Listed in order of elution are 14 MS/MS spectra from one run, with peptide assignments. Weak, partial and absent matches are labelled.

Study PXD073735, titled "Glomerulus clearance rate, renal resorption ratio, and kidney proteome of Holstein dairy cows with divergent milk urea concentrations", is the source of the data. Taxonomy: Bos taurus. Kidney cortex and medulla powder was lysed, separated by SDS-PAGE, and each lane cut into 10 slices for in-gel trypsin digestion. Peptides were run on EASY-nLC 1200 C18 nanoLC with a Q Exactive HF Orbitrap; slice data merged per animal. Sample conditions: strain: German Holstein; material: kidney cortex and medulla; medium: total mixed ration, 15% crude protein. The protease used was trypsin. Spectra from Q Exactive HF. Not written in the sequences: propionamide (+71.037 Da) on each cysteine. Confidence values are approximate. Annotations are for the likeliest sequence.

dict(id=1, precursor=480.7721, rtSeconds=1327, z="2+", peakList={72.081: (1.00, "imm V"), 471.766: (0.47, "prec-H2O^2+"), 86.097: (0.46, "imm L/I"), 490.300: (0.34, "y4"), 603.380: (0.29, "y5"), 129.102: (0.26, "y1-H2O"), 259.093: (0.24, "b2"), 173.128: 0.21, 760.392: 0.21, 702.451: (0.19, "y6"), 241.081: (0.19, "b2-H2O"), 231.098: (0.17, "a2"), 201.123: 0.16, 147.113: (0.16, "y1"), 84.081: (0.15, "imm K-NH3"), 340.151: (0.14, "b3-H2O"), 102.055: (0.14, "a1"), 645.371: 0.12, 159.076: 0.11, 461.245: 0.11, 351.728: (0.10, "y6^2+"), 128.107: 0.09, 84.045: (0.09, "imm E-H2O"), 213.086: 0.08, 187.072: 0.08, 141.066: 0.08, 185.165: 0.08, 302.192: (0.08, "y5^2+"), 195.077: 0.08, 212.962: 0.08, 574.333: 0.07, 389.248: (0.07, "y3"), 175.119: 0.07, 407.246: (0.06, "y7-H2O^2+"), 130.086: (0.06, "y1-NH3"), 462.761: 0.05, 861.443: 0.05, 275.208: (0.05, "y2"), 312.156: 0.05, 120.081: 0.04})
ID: EEVLTNKK (0.99)
Mass error: +0.9 ppm
Species: Bos taurus
Specificity: one end was not made by the enzyme

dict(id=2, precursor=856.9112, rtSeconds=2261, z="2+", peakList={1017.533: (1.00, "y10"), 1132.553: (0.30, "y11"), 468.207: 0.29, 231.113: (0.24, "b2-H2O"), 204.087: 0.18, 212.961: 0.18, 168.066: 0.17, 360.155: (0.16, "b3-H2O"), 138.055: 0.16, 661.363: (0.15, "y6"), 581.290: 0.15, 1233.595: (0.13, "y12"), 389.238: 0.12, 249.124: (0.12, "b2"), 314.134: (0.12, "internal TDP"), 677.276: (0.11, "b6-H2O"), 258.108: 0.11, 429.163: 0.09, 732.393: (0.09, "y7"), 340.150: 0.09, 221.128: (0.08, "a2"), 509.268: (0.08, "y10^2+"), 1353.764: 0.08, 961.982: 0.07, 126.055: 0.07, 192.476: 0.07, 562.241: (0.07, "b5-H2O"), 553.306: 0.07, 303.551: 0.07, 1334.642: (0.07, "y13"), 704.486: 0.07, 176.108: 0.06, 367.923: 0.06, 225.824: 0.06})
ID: FTETTDPSTASSLQAR at M+1 (0.90)
Species: Bos taurus

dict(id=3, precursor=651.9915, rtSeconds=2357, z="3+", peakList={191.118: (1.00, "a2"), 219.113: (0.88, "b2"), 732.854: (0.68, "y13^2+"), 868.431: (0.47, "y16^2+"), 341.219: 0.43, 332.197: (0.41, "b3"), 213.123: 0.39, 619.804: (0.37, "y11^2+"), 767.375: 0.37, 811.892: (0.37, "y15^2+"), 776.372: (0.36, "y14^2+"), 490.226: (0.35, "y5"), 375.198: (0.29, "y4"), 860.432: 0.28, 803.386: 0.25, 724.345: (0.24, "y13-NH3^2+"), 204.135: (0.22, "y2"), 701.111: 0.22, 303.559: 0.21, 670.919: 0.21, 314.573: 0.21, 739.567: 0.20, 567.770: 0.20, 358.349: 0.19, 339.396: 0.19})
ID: AFLASPEHMNRPIN[Deamidated]GNGK (0.70) or AFLASPEHMNRPINGN[Deamidated]GK (0.20)
Species: Bos taurus

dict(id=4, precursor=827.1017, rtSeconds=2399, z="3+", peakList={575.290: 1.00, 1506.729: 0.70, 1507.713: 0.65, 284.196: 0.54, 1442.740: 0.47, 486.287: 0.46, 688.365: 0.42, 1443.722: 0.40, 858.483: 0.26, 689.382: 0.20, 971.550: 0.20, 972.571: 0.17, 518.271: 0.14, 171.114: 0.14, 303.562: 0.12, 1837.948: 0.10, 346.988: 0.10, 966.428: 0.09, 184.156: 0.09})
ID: unknown

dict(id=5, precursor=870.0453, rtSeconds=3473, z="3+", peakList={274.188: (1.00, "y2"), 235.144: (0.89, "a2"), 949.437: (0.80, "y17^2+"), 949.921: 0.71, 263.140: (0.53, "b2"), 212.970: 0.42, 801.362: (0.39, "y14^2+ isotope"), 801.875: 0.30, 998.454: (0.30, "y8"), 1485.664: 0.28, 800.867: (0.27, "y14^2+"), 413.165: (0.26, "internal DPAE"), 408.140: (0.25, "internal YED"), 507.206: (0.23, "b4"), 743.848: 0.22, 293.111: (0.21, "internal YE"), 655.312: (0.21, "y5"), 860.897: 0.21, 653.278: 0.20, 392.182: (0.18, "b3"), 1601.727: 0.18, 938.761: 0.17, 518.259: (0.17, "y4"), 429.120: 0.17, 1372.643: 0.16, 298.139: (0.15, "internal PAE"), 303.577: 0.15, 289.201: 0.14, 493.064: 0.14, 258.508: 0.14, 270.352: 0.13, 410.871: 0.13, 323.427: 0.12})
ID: VYEDSDPAEN[Deamidated]GGPLYDEVHEDVR at M+2 (0.90)
Species: Bos taurus

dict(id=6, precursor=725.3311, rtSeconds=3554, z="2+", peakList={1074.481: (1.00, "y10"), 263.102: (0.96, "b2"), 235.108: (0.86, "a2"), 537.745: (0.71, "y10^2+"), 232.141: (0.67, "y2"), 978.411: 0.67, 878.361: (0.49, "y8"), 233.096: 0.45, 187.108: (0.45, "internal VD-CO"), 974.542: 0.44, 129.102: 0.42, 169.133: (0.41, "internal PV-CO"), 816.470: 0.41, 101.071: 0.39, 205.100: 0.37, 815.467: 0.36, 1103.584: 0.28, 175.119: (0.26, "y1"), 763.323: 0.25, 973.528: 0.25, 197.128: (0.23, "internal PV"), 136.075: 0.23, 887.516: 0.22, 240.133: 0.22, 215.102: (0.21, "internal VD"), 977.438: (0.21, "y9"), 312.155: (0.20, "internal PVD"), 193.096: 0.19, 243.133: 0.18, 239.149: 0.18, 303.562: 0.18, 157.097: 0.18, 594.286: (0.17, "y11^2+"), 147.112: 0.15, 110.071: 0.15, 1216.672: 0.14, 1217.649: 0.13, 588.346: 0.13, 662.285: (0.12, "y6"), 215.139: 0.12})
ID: DFLPVDTSNNN[Deamidated]GR (0.95)
Mass error: -3.8 ppm
Species: Bos taurus

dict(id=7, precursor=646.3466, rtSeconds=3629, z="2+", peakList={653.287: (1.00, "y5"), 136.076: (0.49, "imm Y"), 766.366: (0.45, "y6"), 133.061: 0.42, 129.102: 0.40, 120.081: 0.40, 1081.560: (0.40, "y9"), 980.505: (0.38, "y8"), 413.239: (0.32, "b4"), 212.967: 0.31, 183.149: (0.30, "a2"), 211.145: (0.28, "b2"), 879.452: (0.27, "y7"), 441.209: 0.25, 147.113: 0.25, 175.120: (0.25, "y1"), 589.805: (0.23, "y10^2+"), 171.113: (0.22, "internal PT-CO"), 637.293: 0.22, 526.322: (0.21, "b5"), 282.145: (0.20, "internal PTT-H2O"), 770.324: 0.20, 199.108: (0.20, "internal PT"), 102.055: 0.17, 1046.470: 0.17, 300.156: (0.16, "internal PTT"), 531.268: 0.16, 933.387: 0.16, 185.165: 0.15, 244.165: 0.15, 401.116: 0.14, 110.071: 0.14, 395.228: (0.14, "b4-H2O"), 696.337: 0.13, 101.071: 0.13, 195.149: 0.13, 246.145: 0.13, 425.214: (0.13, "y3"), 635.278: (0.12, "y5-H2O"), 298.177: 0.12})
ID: LPTTLLP[Oxidation]DSYR (0.70)

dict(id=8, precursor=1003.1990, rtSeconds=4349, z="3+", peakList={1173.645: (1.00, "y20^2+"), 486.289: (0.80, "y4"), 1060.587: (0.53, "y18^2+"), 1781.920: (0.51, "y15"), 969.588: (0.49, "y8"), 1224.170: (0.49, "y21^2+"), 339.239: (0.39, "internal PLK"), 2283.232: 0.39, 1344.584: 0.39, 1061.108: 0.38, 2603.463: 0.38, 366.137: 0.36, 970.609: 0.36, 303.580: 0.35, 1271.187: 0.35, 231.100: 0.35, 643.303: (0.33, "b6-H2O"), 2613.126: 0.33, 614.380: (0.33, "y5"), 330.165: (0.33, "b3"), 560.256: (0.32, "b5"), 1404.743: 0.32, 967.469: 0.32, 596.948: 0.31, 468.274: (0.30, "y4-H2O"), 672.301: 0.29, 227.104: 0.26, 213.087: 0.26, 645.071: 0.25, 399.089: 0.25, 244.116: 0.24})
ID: SLETETPEPLKPTEEENLEILKPLEK at M+1 (0.90)
Species: Bos taurus

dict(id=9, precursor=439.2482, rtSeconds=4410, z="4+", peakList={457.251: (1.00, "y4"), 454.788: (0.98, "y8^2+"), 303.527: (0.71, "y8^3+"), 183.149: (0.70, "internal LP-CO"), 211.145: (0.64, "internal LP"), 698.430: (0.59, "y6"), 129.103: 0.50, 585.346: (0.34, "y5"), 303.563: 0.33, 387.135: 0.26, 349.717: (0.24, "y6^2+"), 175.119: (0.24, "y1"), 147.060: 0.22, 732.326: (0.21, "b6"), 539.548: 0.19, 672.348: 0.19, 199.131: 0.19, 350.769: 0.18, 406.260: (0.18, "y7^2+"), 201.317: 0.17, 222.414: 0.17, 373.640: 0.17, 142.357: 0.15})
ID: DVCTELLPLIKPQGR at M+1 (0.99)
Species: Bos taurus

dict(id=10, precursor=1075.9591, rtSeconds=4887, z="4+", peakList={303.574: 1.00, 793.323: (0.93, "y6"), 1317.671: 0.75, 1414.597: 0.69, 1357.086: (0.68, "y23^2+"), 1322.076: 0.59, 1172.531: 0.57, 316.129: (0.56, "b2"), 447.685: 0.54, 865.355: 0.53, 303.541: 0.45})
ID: WESNYNTQATNYNAGDQSTDYGIFQINSHWWCNDGK at M+2 (0.20) or WESNYNTQATNYN[Deamidated]AGDQSTDYGIFQINSHWWCNDGK at M+1 (0.15) or WESN[Deamidated]YNTQATNYNAGDQSTDYGIFQINSHWWCNDGK at M+1 (0.05) or WESNYNTQATNYNAGDQSTDYGIFQIN[Deamidated]SHWWCNDGK at M+1 (0.05)

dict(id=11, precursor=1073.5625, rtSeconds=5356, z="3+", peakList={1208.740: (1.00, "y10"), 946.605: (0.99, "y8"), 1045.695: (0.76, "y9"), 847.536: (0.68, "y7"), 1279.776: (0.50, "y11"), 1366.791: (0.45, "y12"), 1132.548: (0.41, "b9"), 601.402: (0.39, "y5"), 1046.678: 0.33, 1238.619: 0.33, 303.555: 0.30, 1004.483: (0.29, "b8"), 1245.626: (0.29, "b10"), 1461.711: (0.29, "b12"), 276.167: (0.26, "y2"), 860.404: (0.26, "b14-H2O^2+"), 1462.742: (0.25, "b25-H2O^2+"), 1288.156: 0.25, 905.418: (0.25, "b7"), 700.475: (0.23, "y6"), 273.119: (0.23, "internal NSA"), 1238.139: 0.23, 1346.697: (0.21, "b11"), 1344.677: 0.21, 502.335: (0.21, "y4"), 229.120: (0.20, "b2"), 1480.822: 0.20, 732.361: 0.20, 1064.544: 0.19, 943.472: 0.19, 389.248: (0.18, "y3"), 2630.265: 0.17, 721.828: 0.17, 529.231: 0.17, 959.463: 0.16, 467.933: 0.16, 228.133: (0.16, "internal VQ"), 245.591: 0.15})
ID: VEFRPM[Oxidation]EVQLTDFENSAYVVFVVLLTR at M+1 (0.95)
Species: Bos taurus

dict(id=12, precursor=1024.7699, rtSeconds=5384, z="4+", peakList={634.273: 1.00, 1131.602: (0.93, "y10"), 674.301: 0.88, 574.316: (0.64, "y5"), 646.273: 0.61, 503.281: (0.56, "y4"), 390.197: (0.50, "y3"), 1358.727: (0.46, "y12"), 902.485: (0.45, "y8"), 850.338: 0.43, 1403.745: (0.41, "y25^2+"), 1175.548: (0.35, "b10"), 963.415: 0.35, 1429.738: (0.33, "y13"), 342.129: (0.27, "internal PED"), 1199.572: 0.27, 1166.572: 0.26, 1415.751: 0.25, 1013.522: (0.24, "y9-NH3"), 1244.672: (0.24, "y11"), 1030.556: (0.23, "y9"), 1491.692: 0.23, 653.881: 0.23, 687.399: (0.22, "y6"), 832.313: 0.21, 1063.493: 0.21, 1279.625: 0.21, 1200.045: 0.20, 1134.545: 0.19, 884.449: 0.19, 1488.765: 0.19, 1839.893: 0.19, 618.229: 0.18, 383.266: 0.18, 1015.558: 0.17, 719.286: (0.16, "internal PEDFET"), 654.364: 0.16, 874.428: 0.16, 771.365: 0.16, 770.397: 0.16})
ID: IVPEDFETMLNSNINDLLMVTYLANLTQSQIALNEK at M+1 (0.40) or IVPEDFETMLNSN[Deamidated]INDLLMVTYLANLTQSQIALNEK (0.15) or IVPEDFETMLNSNIN[Deamidated]DLLMVTYLANLTQSQIALNEK (0.15) or IVPEDFETMLN[Deamidated]SNINDLLMVTYLANLTQSQIALNEK (0.15)
Species: Bos taurus

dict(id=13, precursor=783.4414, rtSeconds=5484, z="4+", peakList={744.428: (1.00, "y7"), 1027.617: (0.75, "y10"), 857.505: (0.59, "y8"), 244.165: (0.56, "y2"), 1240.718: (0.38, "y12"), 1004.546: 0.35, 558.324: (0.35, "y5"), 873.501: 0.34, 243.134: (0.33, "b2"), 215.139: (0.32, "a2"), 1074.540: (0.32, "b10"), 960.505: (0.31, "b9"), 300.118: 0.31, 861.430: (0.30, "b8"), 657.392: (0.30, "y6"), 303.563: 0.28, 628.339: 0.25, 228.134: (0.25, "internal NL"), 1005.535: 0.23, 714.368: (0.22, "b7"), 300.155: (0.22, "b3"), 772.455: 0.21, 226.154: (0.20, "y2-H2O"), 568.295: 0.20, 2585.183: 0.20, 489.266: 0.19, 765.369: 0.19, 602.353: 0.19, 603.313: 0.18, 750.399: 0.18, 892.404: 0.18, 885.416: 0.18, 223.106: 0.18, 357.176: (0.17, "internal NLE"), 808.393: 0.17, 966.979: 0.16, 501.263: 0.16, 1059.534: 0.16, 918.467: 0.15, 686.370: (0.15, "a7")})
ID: IEGLTAEFVNLEFLSLINVGLISVSNLPK at M+1 (0.90)
Species: Bos taurus

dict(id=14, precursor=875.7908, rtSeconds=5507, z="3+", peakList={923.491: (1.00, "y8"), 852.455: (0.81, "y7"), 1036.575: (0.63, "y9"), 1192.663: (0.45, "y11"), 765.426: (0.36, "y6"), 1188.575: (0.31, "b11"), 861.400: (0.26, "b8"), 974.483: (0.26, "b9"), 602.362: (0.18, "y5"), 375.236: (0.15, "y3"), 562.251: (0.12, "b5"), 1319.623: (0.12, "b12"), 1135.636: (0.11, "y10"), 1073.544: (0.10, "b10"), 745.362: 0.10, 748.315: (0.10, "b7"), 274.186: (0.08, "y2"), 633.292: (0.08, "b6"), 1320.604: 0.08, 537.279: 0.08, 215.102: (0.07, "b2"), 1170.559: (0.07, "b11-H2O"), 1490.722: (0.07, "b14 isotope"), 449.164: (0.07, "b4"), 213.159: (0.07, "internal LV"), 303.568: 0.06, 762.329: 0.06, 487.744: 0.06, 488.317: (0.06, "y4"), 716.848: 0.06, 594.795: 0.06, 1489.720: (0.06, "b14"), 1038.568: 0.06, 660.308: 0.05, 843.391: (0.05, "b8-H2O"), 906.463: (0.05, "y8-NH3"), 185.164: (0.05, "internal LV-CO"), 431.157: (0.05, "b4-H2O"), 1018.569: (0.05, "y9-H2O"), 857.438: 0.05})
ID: VDSM[Oxidation]IADLLVDMLGVLASYNLTVR at M+1 (0.99)
Species: Bos taurus